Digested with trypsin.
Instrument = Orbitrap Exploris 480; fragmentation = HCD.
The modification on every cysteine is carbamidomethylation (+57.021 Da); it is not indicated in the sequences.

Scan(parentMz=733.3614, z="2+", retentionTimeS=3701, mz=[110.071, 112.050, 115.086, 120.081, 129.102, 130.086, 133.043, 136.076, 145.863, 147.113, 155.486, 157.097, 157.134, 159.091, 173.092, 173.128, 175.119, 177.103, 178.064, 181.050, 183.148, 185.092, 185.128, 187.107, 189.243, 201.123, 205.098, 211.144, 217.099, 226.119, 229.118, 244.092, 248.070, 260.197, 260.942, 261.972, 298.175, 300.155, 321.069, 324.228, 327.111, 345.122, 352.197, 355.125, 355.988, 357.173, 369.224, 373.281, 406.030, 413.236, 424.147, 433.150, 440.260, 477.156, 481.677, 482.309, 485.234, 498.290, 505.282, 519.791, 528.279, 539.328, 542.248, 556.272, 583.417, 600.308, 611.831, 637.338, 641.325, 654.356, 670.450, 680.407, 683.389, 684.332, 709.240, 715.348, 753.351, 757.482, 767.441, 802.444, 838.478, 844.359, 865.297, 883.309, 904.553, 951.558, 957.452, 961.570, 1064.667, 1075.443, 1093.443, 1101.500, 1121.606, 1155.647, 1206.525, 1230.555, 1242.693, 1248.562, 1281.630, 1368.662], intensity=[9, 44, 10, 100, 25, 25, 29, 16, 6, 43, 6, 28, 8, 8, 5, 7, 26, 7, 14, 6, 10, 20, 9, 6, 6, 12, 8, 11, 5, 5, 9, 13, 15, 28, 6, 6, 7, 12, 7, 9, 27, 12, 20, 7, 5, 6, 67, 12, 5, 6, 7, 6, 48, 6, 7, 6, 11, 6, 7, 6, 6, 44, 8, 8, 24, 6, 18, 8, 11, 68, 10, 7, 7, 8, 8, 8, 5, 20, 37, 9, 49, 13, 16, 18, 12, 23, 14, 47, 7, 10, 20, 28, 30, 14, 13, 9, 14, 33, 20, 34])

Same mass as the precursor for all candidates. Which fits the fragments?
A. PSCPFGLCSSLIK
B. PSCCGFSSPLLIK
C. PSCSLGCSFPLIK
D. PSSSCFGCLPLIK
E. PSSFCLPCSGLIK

B, PSCCGFSSPLLIK. Matches among the b and y ions: 11 for A, 18 for B, 11 for C, 11 for D and 9 for E.

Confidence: 0.99
Assignments: 120.081 F immonium, 129.102 y1-H2O, 130.086 y1-NH3, 133.043 C(cam) immonium, 147.113 y1, 157.097 a2, 185.092 b2, 260.197 y2, 298.175 int(SPL), 324.228 int(PLL), 327.111 b3-H2O, 345.122 b3, 373.281 y3, 583.417 y5, 641.325 y11++, 670.450 y6, 709.240 b6, 757.482 y7, 865.297 b8-H2O, 883.309 b8, 904.553 y8, 961.570 y9, 1075.443 b10-H2O, 1093.443 b10, 1121.606 y10, 1206.525 b11, 1281.630 y11, 1368.662 y12